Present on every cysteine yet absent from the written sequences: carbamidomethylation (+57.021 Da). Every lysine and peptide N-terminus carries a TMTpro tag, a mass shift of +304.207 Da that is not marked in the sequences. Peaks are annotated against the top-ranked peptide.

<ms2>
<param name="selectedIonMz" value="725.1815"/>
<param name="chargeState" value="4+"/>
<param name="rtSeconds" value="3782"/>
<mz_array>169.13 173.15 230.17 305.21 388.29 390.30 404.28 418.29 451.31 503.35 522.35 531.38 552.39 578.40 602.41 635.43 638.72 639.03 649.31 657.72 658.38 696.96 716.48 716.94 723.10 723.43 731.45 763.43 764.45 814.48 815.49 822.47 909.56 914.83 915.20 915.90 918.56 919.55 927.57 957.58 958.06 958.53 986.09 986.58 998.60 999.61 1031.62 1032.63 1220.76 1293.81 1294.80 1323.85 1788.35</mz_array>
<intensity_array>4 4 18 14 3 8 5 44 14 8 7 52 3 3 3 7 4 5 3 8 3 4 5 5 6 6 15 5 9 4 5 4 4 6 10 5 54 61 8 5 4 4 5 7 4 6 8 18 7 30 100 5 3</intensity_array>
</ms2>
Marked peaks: 451.31 -> y1, 638.72 -> y11(3+), 986.09 -> y12(2+), 657.72 -> y12(3+), 723.10 -> y14(3+), 404.28 -> b1, 503.35 -> b2, 602.41 -> b3, 731.45 -> b4, 927.57 -> b6, 957.58 -> b13(2+), 909.56 -> b6-18, 305.21 -> cleaved tag
Peptide matches:
  VVVEPVGPVGFKPETFRK [fairly high, 90%]
Modifications: only the fixed ones
Theoretical neutral mass: 2896.7360 Da
Precursor error: -13.5 ppm
Explained intensity: 15%
Bond coverage: 8 of 17
Protein match: Large ribosomal subunit protein mL37 (MRPL37, Q9BZE1)
Protein positions: 396-413
Residues whose order the peaks leave open: P5-V6, P8-P13, E14-R17

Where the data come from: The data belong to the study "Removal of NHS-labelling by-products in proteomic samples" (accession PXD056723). The study covers Homo sapiens and Bos taurus. Digest: trypsin. Mass spectrometer: Orbitrap Ascend. Fragmentation method: HCD.